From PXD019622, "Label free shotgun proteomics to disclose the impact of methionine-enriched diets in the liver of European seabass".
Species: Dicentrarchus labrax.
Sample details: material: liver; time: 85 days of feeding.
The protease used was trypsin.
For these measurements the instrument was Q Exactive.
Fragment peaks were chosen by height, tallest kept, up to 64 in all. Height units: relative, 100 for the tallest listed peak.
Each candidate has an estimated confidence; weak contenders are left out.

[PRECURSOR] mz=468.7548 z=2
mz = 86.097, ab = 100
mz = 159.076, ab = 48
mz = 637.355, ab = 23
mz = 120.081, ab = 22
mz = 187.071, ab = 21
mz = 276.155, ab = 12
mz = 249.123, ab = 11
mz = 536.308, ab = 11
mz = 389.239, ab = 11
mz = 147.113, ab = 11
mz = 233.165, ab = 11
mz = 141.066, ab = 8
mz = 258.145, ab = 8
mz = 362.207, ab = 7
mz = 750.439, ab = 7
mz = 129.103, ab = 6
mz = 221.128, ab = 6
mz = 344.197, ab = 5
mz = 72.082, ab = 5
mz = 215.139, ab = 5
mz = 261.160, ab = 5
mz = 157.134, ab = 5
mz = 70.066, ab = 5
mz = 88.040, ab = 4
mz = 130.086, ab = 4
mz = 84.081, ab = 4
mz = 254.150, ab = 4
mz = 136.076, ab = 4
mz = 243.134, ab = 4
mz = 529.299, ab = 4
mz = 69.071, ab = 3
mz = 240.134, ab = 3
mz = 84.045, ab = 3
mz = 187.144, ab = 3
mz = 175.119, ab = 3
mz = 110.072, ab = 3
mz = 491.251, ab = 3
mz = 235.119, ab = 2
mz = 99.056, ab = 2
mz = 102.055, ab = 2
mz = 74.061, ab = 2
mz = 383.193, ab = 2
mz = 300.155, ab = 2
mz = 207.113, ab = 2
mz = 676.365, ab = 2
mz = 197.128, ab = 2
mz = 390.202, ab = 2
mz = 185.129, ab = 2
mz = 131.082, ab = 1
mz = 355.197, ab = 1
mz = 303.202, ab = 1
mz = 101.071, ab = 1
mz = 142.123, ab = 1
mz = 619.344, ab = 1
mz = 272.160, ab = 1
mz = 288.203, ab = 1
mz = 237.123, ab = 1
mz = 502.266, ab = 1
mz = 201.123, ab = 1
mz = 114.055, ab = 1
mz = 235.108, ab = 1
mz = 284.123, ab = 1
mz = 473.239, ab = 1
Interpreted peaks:
  74.061 imm T
  84.045 imm E-H2O
  84.081 imm K-NH3
  86.097 imm L/I
  88.040 a1
  102.055 imm E
  120.081 imm F
  129.103 y1-H2O
  130.086 y1-NH3
  147.113 y1
  157.134 int AI-CO
  159.076 a2
  185.129 int AI
  187.071 b2
  187.144 int IT-CO
  197.128 int IT-H2O
  215.139 int IT
  221.128 int TF-CO
  233.165 int FL-CO
  243.134 int LE
  249.123 int TF
  258.145 y2-H2O
  261.160 int FL
  272.160 a3
  276.155 y2
  300.155 b3
  344.197 int ITF-H2O
  362.207 int ITF
  383.193 b4-H2O
  389.239 y3
  390.202 int FLE
  491.251 int TFLE
  536.308 y4
  619.344 y5-H2O
  637.355 y5
  750.439 y6
Candidates: {"DAITFLEK": 0.99}
Mods: none; Calculated monoisotopic mass: 935.4964 Da; Precursor mass error: -1.4 ppm; Share of listed intensity explained: 85%; Precursor neutral mass: 935.495 Da; Residues whose order the peaks leave open: D1-A2